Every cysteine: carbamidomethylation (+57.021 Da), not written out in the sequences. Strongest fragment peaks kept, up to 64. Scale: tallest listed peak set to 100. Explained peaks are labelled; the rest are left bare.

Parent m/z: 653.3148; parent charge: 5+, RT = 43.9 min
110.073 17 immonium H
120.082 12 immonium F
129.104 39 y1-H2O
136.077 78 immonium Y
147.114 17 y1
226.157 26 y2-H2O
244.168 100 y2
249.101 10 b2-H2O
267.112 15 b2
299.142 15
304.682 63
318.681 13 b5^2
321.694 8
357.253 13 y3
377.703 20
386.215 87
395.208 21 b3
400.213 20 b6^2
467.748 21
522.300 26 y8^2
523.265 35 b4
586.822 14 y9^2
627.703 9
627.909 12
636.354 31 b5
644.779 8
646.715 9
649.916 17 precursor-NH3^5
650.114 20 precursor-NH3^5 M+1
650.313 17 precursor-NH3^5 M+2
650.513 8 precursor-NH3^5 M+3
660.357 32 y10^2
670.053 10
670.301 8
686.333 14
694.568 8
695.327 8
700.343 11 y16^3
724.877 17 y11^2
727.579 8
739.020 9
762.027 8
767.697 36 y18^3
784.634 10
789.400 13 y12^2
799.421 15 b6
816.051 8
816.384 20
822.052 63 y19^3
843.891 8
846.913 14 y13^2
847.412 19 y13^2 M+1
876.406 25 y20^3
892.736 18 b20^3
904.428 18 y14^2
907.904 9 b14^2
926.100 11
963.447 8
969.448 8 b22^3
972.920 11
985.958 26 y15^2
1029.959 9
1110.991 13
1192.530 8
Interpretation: [Acetyl]-SHKQIYYSDKYDDEEFEYRHVMLPK
Confidence in the match: 99%
Other candidates: nothing close
PTMs: acetylation on the N-terminus; Chemical formula: C148H212N36O46S; Calculated mass: 3261.5077 Da; From protein: Cyclin-dependent kinases regulatory subunit 1 (CKS1B, P61024); Taxon: Homo sapiens; Precursor neutral mass: 3261.538 Da; Residues whose order the peaks leave open: S1-H2, S8-D9, Y18-H20, V21-M22

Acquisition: The specimen is from Homo sapiens. The enzyme used for digestion was trypsin. How were the ions fragmented? By HCD.